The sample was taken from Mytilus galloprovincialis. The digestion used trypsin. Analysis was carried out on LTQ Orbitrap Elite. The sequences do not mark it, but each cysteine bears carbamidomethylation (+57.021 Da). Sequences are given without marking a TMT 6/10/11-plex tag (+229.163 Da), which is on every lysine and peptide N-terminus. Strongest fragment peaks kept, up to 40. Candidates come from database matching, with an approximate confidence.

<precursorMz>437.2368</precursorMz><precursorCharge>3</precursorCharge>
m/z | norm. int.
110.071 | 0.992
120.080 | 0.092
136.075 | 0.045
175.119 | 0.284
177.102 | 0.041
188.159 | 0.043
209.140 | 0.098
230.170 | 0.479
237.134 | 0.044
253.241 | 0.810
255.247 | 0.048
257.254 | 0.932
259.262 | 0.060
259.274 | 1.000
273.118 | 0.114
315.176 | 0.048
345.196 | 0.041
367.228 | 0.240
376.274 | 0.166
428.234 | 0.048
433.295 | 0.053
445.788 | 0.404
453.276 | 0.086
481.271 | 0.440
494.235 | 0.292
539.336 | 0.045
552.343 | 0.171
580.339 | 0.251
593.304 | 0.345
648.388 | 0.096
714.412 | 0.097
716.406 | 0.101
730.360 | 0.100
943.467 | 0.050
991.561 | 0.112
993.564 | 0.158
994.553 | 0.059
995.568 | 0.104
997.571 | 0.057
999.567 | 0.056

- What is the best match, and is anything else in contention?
  HNVHVGFDR
Estimated probability: 99%

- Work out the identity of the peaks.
  immonium H = 110.071 | immonium F = 120.080 | y1+ = 175.119 | intact tag = 230.170 | y2-NH3+ = 273.118 | b1+ = 367.228 | a2+ = 453.276 | b2+ = 481.271 | y4+ = 494.235 | a3+ = 552.343 | b3+ = 580.339 | y5+ = 593.304 | y6+ = 730.360 | y8+ = 943.467

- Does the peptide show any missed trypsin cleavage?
  Missed cleavages: none.

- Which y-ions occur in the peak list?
  y1, y4, y5, y6 and y8.